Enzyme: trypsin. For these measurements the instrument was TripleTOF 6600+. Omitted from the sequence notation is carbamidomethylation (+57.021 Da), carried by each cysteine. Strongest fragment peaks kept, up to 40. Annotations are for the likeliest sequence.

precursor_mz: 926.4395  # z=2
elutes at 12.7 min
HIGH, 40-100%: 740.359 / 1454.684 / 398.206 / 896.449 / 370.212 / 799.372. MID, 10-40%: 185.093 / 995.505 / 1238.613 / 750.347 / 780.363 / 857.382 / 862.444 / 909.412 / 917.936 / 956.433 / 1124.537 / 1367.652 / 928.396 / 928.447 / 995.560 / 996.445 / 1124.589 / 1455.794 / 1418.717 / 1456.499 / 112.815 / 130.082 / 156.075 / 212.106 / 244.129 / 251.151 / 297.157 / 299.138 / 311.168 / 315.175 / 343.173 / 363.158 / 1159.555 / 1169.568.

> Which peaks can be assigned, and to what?
b2 (185.093); b3 (299.138); a4 (370.212); b4 (398.206); y7 (740.359); y9 (896.449); parent-NH3^2 (917.936); a9 (928.447); b9 (956.433); y10 (995.505); b10-NH3 (996.445); y12 (1238.613); y13 (1367.652); y14 (1454.684)

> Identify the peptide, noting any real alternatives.
SPNVSENEVGVGGTSQYK (very strong, 99%)